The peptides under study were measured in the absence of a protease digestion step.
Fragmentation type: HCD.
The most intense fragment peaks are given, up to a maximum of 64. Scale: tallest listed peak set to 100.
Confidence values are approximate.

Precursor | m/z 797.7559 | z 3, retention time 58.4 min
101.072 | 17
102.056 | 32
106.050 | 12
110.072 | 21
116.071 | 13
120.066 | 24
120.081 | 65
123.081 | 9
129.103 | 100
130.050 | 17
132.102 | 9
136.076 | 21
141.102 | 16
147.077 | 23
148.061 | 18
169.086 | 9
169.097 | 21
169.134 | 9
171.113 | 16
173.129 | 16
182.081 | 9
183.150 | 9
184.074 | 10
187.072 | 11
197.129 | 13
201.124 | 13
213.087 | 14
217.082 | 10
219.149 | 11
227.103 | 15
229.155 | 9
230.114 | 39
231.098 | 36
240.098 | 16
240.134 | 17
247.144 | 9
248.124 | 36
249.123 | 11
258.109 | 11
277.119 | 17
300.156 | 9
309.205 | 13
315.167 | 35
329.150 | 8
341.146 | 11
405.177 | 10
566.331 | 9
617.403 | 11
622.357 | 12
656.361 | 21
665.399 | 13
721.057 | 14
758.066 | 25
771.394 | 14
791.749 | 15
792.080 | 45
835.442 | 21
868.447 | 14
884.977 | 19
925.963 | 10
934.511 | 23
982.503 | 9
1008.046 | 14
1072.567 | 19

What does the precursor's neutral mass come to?
With 1.00728 as the proton mass, (m/z − 1.00728) × 3 = 2390.246 Da.

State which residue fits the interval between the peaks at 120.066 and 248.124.
The step is 128.058; glutamine (Q) has residue mass 128.059 and matches it.

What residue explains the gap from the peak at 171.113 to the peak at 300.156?
Between the peaks lies a gap of 129.043, matching glutamate (E), for which the residue mass is 129.043.

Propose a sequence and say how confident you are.
1) IGEKLDEREAGITEKVVFEQT (prob. 0.99)

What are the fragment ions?
120.066 -> y1 | 248.124 -> y2 | 868.447 -> y15++ | 925.963 -> y16++ | 982.503 -> y17++ | 171.113 -> b2 | 300.156 -> b3 | 656.361 -> b6 | 771.394 -> b14++ | 835.442 -> b15++ | 884.977 -> b16++ | 934.511 -> b17++ | 1008.046 -> b18++ | 1072.567 -> b19++ | 102.056 -> y1-H2O | 230.114 -> y2-H2O | 231.098 -> y2-NH3 | 791.749 -> prec-H2O+++ | 792.080 -> prec-NH3+++ | 187.072 -> int. GE | 219.149 -> int. VF-CO | 240.098 -> int. EQ-H2O | 247.144 -> int. VF | 249.123 -> int. FE-CO | 258.109 -> int. EQ | 277.119 -> int. FE | 315.167 -> int. GEK | 405.177 -> int. FEQ | 101.072 -> imm Q | 120.081 -> imm F

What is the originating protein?
Triosephosphate isomerase (Tpi1, P17751), residues 128 to 148.

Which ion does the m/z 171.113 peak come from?
Peak at m/z 171.113, assigned b2: the first 2 residues (IG), charge 1+.